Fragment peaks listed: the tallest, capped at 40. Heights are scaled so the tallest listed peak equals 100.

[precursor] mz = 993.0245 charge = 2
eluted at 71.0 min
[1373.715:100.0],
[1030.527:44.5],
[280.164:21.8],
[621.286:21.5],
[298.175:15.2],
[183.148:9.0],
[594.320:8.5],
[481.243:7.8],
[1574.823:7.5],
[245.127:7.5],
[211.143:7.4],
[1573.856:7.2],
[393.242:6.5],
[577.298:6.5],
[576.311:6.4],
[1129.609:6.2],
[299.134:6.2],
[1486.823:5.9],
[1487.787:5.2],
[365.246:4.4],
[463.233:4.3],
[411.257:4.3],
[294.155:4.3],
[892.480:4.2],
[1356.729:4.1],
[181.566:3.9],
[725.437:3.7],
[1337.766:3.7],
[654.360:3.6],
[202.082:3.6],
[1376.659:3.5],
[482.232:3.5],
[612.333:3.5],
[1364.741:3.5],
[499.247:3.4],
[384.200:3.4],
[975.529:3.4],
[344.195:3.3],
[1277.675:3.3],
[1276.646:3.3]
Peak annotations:
- y13, 1373.715
- y10, 1030.527
- int SPL-H2O, 280.164
- y6, 621.286
- int SPL, 298.175
- int PL-CO, 183.148
- b6-H2O, 594.320
- b5-H2O, 481.243
- int PF, 245.127
- int PL, 211.143
- y15, 1573.856
- y11, 1129.609
- b3, 299.134
- y14, 1486.823
- int PLSL, 411.257
- y17(2+), 892.480
- b2, 202.082
- b5-NH3, 482.232
- b6, 612.333
- b5, 499.247
- int PFV, 344.195
- y12, 1276.646
Assignment: NSPLSLPFVPGRVPPSSFS (confidence 99%)
Chemical formula: C92H141N23O26
Bond coverage: 9 of 18
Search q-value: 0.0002
From protein: Opiorphin prepropeptide (OPRPN, Q99935)
Protein's organism: Homo sapiens
Neutral mass: 1984.034 Da
Residues whose order the peaks leave open: N1-S2, P10-V13, P14-S19

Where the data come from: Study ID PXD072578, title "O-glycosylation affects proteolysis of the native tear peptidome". Material from Homo sapiens was analysed. Conditions of this sample: material: tear fluid; extract: endogenous peptides (10 kDa filtrate). The samples were not digested with a protease. Fragment spectra were generated by HCD and measured on Orbitrap Eclipse.